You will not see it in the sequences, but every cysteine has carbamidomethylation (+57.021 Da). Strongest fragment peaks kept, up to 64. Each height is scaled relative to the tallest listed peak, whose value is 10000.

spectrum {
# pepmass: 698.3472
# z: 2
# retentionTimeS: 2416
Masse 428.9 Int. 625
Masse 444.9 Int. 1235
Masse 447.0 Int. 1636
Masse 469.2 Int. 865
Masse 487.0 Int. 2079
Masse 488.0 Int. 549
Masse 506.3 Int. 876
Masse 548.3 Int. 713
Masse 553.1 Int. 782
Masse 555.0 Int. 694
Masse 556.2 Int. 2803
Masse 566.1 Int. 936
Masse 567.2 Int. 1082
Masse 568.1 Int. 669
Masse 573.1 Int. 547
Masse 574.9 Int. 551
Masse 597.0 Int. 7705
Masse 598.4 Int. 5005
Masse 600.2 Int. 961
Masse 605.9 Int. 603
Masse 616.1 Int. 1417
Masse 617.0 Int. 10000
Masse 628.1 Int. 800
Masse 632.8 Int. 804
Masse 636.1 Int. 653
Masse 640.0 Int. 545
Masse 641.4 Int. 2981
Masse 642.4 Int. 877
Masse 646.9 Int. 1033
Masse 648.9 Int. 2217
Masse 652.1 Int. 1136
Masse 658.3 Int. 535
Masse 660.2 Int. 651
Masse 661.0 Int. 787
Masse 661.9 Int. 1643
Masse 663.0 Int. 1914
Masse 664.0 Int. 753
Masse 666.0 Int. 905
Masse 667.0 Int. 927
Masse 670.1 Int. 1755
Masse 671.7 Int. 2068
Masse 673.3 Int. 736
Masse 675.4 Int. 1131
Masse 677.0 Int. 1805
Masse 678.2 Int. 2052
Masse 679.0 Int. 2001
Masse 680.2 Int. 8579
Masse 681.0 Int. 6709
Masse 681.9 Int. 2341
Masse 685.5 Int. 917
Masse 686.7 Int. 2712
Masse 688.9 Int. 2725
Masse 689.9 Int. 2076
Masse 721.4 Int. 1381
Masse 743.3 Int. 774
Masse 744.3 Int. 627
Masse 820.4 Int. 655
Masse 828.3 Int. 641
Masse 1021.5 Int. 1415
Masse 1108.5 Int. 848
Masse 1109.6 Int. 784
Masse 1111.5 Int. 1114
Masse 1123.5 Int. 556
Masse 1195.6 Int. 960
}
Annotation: 506.3 y4, 555.0 y10^2, 598.4 y11^2, 658.3 b7-NH3, 675.4 b7, 721.4 y6, 1021.5 y9, 1108.5 y10 or b11, 1195.6 y11
Potential peptides:
#1 SISSGDQSQFAIR (confidence 0.99)
Mass error: +0.6 ppm; Matched intensity: 12%; Bonds covered: 5 of 12; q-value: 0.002; Observed mass: 1394.680 Da; Order not shown by the fragments: S1-I2, G5-Q7, S8-Q9, F10-R13

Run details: Digestion was done with trypsin. Fragmentation by CID. Expect fragment mass errors of up to 0.5 m/z.